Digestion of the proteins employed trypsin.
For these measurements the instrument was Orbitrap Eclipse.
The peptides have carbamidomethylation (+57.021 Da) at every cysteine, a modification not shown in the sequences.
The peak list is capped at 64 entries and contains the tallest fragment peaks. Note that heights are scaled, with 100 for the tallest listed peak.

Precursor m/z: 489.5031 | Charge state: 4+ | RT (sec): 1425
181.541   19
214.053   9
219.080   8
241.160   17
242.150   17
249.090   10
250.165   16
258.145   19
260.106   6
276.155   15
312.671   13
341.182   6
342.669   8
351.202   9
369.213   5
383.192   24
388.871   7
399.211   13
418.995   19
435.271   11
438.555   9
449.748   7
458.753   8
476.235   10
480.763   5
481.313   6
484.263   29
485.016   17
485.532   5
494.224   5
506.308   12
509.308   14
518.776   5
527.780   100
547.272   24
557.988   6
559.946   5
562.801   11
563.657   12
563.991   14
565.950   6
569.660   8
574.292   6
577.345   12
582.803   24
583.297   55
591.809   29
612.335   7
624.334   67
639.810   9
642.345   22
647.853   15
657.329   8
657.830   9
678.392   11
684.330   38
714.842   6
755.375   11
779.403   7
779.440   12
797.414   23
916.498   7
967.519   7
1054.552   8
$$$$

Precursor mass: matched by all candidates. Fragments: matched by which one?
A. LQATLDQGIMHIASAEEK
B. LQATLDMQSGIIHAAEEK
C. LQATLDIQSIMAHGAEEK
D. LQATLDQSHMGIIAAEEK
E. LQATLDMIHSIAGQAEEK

Candidate B, LQATLDMQSGIIHAAEEK. Match counts for b and y ions: 7 for A, 17 for B, 7 for C, 8 for D and 10 for E.

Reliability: 99%
Labelled peaks: 242.150 is b2, 258.145 is y2-18, 260.106 is MQ internal, 276.155 is y2, 342.669 is y6^2, 399.211 is y7^2, 435.271 is IIHA internal, 438.555 is y12^3, 476.235 is y4, 484.263 is y9^2, 509.308 is b5-18, 518.776 is y10-18^2, 527.780 is y10^2, 547.272 is y5, 582.803 is y11-18^2, 583.297 is y11-17^2, 591.809 is y11^2, 624.334 is b6-18, 642.345 is b6, 657.329 is y12^2, 657.830 is y12^2 13C, 684.330 is y6, 714.842 is y13^2, 755.375 is b7-18, 779.403 is y7-18, 797.414 is y7, 967.519 is y9, 1054.552 is y10